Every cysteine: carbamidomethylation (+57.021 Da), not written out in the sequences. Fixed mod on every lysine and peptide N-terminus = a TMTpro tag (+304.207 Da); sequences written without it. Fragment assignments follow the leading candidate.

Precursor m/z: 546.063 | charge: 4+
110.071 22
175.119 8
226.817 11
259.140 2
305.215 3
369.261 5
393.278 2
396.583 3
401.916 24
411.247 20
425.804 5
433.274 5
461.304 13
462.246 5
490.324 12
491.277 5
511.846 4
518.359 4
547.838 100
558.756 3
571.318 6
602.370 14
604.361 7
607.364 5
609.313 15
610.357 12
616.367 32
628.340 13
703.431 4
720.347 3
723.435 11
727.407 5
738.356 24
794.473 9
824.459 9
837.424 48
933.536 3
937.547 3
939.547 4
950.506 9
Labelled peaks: 175.119 is y1 +R, 462.246 is y3 +WT, 609.313 is y4 +F, 738.356 is y5 +E, 837.424 is y6 +V, 950.506 is y7 +I, 369.261 is b1++ +K, 425.804 is b2++ +L, 490.324 is b3++ +E, 547.838 is b4++ +D, 616.367 is b5++ +H, 411.247 is b5+++, 259.140 is y2-NH3, 720.347 is y5-H2O, 607.364 is b5-H2O++, 110.071 is imm(H), 305.215 is intact tag
Peptide: KLEDHIVEFWTR
Estimated confidence: very high, 99%
PTMs: only the fixed ones; Calculated monoisotopic mass: 2180.2239 Da; Explained intensity: 65%; Bonds covered: 10 of 11; Organism: Bdellovibrio bacteriovorus; Observed mass: 2180.223 Da

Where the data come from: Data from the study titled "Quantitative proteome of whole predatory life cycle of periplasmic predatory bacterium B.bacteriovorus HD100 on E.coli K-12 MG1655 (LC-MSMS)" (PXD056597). The sample was taken from Bdellovibrio bacteriovorus HD100. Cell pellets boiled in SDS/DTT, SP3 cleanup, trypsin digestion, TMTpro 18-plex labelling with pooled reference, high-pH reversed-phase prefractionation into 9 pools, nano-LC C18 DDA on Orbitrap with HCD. Proteolytic enzyme: trypsin. The measurements were made on Orbitrap Fusion Lumos.